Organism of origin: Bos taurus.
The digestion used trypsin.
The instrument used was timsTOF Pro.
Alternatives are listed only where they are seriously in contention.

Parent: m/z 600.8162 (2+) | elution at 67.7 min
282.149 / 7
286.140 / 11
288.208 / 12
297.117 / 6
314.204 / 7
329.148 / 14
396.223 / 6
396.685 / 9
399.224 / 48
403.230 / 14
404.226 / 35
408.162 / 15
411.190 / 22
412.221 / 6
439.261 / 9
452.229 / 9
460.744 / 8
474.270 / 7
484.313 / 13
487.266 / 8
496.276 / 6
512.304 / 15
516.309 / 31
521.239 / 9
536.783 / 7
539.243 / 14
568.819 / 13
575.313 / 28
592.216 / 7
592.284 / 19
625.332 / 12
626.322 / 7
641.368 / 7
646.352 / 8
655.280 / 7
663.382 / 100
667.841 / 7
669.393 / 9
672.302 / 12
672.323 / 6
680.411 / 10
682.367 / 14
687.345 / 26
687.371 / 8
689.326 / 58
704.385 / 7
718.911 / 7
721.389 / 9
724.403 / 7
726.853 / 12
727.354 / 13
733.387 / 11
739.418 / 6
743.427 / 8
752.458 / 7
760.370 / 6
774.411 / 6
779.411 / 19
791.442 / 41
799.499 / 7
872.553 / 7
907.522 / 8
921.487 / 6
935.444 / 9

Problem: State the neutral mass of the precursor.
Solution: Using (m/z − 1.00728) × 2, the mass is 1199.618 Da.

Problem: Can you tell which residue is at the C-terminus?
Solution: Q = glutamine.

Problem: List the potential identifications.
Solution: IGLDLPALNM[Oxidation]Q
ID confidence: near certain, 99%
Other contenders: n/a

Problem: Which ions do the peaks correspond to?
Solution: 286.14 = int(GLD); 396.22 = int(PALN); 399.22 = b(4); 408.16 = y(3); 484.31 = a(5); 512.30 = b(5); 521.24 = y(4); 568.82 = precursor-CH4SO 2+; 592.28 = y(5); 625.33 = y(6)-CH4SO; 672.30 = y(6)-NH3; 680.41 = b(7); 689.33 = y(6); 907.52 = b(9)

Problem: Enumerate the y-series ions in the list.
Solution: y3, y4, y5 and y6.